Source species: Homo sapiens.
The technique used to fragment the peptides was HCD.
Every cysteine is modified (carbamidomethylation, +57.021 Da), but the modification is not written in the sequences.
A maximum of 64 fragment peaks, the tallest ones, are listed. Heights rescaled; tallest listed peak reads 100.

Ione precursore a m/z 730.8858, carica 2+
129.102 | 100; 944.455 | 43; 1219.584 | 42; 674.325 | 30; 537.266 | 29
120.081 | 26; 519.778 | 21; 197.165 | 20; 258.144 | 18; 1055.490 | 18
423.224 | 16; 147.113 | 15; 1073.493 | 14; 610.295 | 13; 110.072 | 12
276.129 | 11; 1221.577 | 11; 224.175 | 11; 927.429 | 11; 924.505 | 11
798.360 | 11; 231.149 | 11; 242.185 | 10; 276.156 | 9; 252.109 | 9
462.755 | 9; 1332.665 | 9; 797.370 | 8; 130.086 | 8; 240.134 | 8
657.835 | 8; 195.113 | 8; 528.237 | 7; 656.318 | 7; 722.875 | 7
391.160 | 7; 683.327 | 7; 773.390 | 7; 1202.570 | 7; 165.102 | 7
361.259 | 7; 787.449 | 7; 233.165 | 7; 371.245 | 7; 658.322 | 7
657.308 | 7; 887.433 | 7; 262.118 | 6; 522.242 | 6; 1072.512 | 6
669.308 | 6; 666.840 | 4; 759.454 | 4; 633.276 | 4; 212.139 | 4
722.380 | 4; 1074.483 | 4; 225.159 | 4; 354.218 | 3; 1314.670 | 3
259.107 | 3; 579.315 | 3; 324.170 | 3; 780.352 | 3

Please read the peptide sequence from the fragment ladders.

In neutral form, the 2+ precursor at m/z 730.8858 has a mass of 1459.757 Da.

With water plus a proton (19.018) as the starting point, the y ladder from the C-terminus reads:
y1 147.113: +128.095 = K
y2 276.156: +129.043 = E
y3 423.224: +147.068 = F
y4 537.266: +114.042 = N
y5 674.325: +137.059 = H
y6 773.390: +99.065 = V
y7 887.433: +114.043 = N
y8 944.455: +57.022 = G
y9 1072.512: +128.057 = Q
y10 1219.584: +147.072 = F
y11 1332.665: +113.081 = L/I
Step from the final y ion to the whole peptide (MH+): 128.10 = K

b ions, from the N-terminus, starting at a proton (1.007):
b2 242.185: +241.178 = a gap consistent with K + L/I
b 787.449: +545.264 = residues not identified by this step
b 924.505: +137.056 = H
b 1314.670: +390.165 = residues not identified by this step
The last b ion falls 128.08 short of MH+ minus water, which corresponds to K

Sequence matched: KIFQGNVHNFEK (theoretical mass 1459.757 Da). These steps cannot tell L from I.

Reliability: 0.99
Annotated peaks:
147.113 → y1+
276.156 → y2+
423.224 → y3+
537.266 → y4+
674.325 → y5+
773.390 → y6+
887.433 → y7+
944.455 → y8+
1072.512 → y9+
1219.584 → y10+
610.295 → y10++
1332.665 → y11+
666.840 → y11++
242.185 → b2+
787.449 → b7+
924.505 → b8+
462.755 → b8++
519.778 → b9++
1314.670 → b11+
657.835 → b11++
129.102 → y1-H2O+
130.086 → y1-NH3+
258.144 → y2-H2O+
656.318 → y5-H2O+
657.308 → y5-NH3+
927.429 → y8-NH3+
1055.490 → y9-NH3+
1202.570 → y10-NH3+
658.322 → y11-NH3++
224.175 → b2-H2O+
225.159 → b2-NH3+
371.245 → b3-H2O+
361.259 → a3+
759.454 → a7+
722.380 → parent-NH3++
252.109 → int(HN)
262.118 → int(NF)
391.160 → int(NFE)
110.072 → imm H
120.081 → imm F